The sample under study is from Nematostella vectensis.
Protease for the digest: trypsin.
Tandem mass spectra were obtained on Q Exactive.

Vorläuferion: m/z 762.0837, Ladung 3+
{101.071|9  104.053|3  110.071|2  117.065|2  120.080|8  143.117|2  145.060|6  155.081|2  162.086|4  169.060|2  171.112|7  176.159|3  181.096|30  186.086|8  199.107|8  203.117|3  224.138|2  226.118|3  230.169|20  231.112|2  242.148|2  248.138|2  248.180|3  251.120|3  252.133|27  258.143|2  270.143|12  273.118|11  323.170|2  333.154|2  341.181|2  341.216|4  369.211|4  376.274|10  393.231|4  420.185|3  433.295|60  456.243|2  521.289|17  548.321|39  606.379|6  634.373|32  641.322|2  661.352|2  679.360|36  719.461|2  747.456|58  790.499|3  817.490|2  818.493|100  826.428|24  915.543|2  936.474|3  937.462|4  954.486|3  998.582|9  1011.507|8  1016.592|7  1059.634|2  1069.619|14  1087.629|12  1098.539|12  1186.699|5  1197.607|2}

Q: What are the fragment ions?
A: 376.274 y1+ | 433.295 y2+ | 548.321 y3+ | 679.360 y4+ | 826.428 y5+ | 954.486 y6+ | 1011.507 y7+ | 1098.539 y8+ | 1197.607 y9+ | 393.231 b1+ | 521.289 b2+ | 634.373 b3+ | 747.456 b4+ | 818.493 b5+ | 915.543 b6+ | 1016.592 b7+ | 1087.629 b8+ | 1186.699 b9+ | 661.352 y4-H2O+ | 936.474 y6-H2O+ | 937.462 y6-NH3+ | 998.582 b7-H2O+ | 1069.619 b8-H2O+ | 606.379 a3+ | 719.461 a4+ | 790.499 a5+ | 1059.634 a8+ | 117.065 internal SG-CO | 143.117 internal AV-CO | 145.060 internal SG | 171.112 internal AV | 181.096 internal PT-H2O | 186.086 internal GQ | 199.107 internal PT | 242.148 internal QI | 252.133 internal APT-H2O | 258.143 internal AVS | 270.143 internal APT | 273.118 internal SGQ | 333.154 internal GQF | 341.181 internal APTA | 369.211 internal PTAV | 420.185 internal SGQF | 456.243 internal PTAVS | 101.071 imm Q | 104.053 imm M | 120.080 imm F | 230.169 tag ion

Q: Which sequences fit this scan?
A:
  [TMT6plex]-YQILAPTAVSGQFMDGK[TMT6plex] (prob. 99%)